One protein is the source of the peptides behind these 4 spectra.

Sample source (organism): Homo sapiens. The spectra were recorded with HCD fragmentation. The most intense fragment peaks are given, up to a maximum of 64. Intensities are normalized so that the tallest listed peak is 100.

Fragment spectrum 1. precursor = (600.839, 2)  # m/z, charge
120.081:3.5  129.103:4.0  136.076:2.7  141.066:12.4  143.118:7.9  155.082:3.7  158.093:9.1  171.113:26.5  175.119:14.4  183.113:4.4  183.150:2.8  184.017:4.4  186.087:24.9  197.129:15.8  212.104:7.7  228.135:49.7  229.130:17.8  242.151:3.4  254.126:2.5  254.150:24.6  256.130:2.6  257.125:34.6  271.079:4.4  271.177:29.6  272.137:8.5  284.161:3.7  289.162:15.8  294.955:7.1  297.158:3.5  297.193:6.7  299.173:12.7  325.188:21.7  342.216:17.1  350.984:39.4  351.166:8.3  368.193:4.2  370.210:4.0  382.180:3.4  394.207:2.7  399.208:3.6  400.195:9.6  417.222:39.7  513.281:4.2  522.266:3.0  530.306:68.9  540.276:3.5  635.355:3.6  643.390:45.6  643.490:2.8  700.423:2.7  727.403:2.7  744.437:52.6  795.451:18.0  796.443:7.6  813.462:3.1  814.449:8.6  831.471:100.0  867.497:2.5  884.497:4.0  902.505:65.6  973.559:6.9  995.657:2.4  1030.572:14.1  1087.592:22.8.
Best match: LGGAASTLLQNR (secure, 99%)
Marked peaks: 831.471: y7, 530.306: y4, 902.505: y8, 744.437: y6, 228.135: b3, 643.390: y5, 417.222: y3, 257.125: int. GGAA, 271.177: a4, 171.113: b2, 186.087: int. GGA, 1087.592: y11, 342.216: a5, 289.162: y2, 175.119: y1, 1030.572: y10, 299.173: b4, 400.195: y3-NH3, 158.093: y1-NH3, 814.449: y7-NH3, 272.137: y2-NH3, 143.118: a2, 513.281: y4-NH3, 370.210: b5, 884.497: y8-H2O, 399.208: y3-H2O, 540.276: b7-H2O, 242.151: int. LQ, 813.462: y7-H2O

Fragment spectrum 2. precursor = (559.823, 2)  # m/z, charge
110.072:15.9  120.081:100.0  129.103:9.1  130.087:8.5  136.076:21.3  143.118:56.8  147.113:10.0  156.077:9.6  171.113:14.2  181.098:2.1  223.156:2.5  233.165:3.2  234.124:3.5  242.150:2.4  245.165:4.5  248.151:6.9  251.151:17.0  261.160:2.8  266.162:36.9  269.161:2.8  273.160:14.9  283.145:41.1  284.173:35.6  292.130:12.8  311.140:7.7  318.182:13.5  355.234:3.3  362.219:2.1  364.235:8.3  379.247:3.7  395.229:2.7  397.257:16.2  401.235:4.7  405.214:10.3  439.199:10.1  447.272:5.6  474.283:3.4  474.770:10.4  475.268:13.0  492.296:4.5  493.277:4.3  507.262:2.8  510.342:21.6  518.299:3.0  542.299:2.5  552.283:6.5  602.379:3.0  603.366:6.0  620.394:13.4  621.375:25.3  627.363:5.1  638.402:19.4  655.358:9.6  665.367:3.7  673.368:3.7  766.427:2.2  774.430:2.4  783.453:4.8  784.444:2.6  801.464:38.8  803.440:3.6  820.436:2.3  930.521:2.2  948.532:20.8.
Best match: GLFYQLLHK (secure, 99%)
Marked peaks: 120.081: Imm-F, 143.118: a2, 283.145: int. FY-CO, 801.464: y6, 266.162: y2-H2O, 284.173: y2, 621.375: y5-NH3, 510.342: y4, 136.076: Imm-Y, 948.532: y7, 638.402: y5, 251.151: int. LH, 397.257: y3, 110.072: Imm-H, 171.113: b2, 318.182: b3, 292.130: int. YQ, 474.770: y7^2, 405.214: int. YQL, 439.199: int. FYQ, 147.113: y1, 129.103: y1-H2O, 130.087: y1-NH3, 364.235: int. LLH, 311.140: int. FY, 552.283: int. LFYQ, 401.235: y6^2, 492.296: int. QLLH, 379.247: y3-H2O, 355.234: int. QLL, 233.165: int. LF-CO, 518.299: int. YQLL, 261.160: int. LF, 784.444: y6-NH3, 223.156: int. LH-CO, 242.150: int. QL

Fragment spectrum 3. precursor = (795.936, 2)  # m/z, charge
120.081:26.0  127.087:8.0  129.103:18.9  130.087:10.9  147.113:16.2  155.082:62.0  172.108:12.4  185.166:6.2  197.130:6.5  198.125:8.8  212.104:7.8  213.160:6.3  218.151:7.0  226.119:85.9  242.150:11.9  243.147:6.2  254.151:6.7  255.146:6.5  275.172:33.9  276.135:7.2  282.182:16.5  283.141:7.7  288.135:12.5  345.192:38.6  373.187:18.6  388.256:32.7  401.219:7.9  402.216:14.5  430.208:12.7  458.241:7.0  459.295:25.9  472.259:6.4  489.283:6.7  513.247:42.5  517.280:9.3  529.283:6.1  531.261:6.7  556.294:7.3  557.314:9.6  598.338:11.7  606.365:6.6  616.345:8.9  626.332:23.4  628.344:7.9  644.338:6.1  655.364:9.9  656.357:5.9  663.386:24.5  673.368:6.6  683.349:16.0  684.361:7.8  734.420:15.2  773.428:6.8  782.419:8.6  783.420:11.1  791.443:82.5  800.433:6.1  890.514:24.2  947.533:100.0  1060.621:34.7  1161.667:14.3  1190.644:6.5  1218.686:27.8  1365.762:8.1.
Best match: PGAFGTLGVGAGFALGAK (secure, 99%)
Marked peaks: 947.533: y11, 226.119: b3, 791.443: y9, 155.082: b2, 513.247: b6-H2O, 345.192: a4, 1060.621: y12, 275.172: y3, 388.256: y4, 1218.686: y14, 120.081: Imm-F, 459.295: y5, 663.386: y7, 890.514: y10, 626.332: b7-H2O, 129.103: y1-H2O, 373.187: b4, 147.113: y1, 683.349: b8-H2O, 734.420: y8, 402.216: a5, 1161.667: y13, 430.208: b5, 242.150: int. ALG, 130.087: y1-NH3, 616.345: a7, 198.125: a3, 782.419: b9-H2O, 1365.762: y15, 127.087: a2, 276.135: int. GAF, 218.151: y2, 531.261: b6, 606.365: y6, 644.338: b7, 800.433: b9

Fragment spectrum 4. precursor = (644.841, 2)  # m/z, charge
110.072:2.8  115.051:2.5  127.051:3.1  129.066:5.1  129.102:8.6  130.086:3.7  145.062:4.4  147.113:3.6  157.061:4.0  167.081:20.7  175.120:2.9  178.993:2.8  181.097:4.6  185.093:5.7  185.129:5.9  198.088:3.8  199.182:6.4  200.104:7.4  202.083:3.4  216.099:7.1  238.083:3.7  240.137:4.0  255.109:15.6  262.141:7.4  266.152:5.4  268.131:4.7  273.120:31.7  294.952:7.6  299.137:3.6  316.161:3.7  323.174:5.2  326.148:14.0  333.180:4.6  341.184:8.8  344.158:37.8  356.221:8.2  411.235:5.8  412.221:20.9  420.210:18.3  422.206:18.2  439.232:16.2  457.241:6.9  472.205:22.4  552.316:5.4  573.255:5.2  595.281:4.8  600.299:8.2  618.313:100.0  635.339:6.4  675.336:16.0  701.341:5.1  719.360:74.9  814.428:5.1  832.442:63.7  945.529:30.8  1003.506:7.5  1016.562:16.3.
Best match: GSQALLTPTSADK (secure, 99%)
Marked peaks: 618.313: y6, 719.360: y7, 832.442: y8, 344.158: b4, 273.120: b3, 945.529: y9, 472.205: int. PTSAD, 420.210: y4, 1016.562: y10, 439.232: b5-H2O, 255.109: b3-H2O, 326.148: b4-H2O, 129.102: y1-H2O, 600.299: y6-H2O, 200.104: int. QA, 262.141: y2, 216.099: int. SQ, 457.241: b5, 185.129: int. AL, 552.316: b6-H2O, 814.428: y8-H2O, 701.341: y7-H2O, 333.180: y3, 145.062: b2, 198.088: int. SQ-H2O, 316.161: a4, 130.086: y1-NH3, 147.113: y1, 127.051: b2-H2O

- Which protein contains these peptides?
  2-hydroxyacyl-CoA lyase 2 (ILVBL, A1L0T0).

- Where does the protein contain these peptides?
  GLFYQLLHK (37-45), LGGAASTLLQNR (146-157), GSQALLTPTSADK (291-303), PGAFGTLGVGAGFALGAK (490-507).

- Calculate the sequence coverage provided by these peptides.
  8% coverage, from 52 of 632 residues.